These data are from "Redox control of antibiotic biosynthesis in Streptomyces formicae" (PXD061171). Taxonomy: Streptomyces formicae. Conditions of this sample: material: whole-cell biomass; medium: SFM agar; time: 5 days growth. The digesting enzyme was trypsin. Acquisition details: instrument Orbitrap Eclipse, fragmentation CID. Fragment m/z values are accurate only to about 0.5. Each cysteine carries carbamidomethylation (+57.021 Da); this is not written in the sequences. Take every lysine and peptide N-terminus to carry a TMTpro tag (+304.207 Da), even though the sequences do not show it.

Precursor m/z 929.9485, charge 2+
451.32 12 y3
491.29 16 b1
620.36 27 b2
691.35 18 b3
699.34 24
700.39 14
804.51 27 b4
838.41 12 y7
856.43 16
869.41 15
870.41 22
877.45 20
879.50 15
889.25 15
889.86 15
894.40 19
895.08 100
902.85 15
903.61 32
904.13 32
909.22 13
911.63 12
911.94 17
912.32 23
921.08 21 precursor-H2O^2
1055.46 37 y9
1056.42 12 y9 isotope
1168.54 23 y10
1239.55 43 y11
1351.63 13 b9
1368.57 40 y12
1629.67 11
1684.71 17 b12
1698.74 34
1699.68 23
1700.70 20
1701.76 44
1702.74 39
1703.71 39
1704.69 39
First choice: WEALGCSGWGFER, very high
Modifications: only the fixed ones
Chemical formula: C78[13C]7H120N20[15N]2O23S
Error: +1.7 ppm
Matched intensity: 32%
Backbone bonds with an ion: 8 of 12
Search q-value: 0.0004